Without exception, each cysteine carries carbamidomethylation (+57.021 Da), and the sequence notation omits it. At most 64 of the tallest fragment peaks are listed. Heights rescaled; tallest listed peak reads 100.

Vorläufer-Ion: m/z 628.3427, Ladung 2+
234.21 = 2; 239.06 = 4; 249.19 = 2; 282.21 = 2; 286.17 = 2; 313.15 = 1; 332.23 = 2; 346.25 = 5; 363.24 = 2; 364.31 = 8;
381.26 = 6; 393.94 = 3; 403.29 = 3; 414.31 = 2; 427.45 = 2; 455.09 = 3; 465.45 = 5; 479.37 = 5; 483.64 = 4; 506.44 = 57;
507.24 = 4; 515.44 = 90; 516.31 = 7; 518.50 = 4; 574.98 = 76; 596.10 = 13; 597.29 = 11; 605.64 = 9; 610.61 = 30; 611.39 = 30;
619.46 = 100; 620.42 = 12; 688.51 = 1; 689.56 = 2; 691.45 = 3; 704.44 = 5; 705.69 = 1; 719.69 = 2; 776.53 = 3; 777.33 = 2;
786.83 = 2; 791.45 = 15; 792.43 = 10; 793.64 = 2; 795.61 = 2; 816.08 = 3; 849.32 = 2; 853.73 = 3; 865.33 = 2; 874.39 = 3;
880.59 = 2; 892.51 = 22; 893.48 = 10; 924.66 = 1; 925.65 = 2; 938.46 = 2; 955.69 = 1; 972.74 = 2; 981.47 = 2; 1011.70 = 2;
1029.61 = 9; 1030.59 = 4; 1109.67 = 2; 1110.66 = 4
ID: IIHTSVW(ox)AGQK
Assignment confidence: 0.90
Molecular formula: C57H90N16O16 | Theoretical neutral mass: 1254.6721 Da | Matched intensity: 53% | Species: Homo sapiens | Measured neutral mass: 1254.671 Da | Order not fixed by the main ion series: V6-W7, G9-Q10
What each peak is:
332.23 → y3
403.29 → y4
704.44 → y6
791.45 → y7
892.51 → y8
1029.61 → y9
515.44 → y9++
364.31 → b3
465.45 → b4
1109.67 → b10
506.44 → y9-H2O++
346.25 → b3-H2O
619.46 → precursor-H2O++
893.48 → y8 isotope
1030.59 → y9 isotope

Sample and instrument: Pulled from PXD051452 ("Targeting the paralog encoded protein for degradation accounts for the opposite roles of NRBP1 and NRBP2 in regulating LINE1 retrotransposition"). The sample originates from Homo sapiens. Experimental condition: strain: MCF-7; material: cells; extract: immunoprecipitate, in-gel trypsin digest. The protease here was trypsin. Expect fragment mass errors of up to 0.5 m/z.